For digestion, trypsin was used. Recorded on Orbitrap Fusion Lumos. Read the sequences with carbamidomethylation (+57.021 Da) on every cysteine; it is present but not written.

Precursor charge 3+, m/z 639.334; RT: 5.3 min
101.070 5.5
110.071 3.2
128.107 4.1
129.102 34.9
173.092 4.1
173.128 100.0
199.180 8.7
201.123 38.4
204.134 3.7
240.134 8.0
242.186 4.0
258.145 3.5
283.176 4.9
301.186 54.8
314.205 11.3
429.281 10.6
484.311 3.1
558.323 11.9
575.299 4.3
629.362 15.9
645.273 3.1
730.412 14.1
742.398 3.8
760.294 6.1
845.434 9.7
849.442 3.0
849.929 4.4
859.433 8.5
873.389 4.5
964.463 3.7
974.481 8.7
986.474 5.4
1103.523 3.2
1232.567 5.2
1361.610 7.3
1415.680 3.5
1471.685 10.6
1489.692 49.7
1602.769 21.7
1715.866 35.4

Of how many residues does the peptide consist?
17 residues in total.

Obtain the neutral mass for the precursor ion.
1914.980 Da = 3 × (m/z − 1.00728).

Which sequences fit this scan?
TVIIKEEEEDTAEKPGK
Certainty: 0.99
Lower-ranked matches: none found

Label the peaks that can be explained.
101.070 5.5 [?]
110.071 3.2 [?]
128.107 4.1 [?]
129.102 34.9 [y1-H2O]
173.092 4.1 [internal-TA]
173.128 100.0 [a2]
199.180 8.7 [?]
201.123 38.4 [b2]
204.134 3.7 [y2]
240.134 8.0 [internal-KE-H2O]
242.186 4.0 [internal-IK]
258.145 3.5 [internal-KE]
283.176 4.9 [y3-H2O]
301.186 54.8 [y3]
314.205 11.3 [b3]
429.281 10.6 [y4]
484.311 3.1 [internal-IIKE]
558.323 11.9 [y5]
575.299 4.3 [?]
629.362 15.9 [y6]
645.273 3.1 [?]
730.412 14.1 [y7]
742.398 3.8 [?]
760.294 6.1 [?]
845.434 9.7 [y8]
849.442 3.0 [y15-H2O²⁺]
849.929 4.4 [y15-NH3²⁺]
859.433 8.5 [?]
873.389 4.5 [?]
964.463 3.7 [?]
974.481 8.7 [y9]
986.474 5.4 [?]
1103.523 3.2 [y10]
1232.567 5.2 [y11]
1361.610 7.3 [y12]
1415.680 3.5 [?]
1471.685 10.6 [y13-H2O]
1489.692 49.7 [y13]
1602.769 21.7 [y14]
1715.866 35.4 [y15]

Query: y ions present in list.
y2, y3, y4, y5, y6, y7, y8, y9, y10, y11, y12, y13, y14 and y15.

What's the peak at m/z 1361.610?
m/z 1361.610 is identified as y12, representing the last 12 residues (EEEEDTAEKPGK), charge 1+.

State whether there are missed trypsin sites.
1 missed: after K5.

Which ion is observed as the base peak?
m/z 173.128, ion a2, the first 2 residues (TV), charge 1+, minus CO.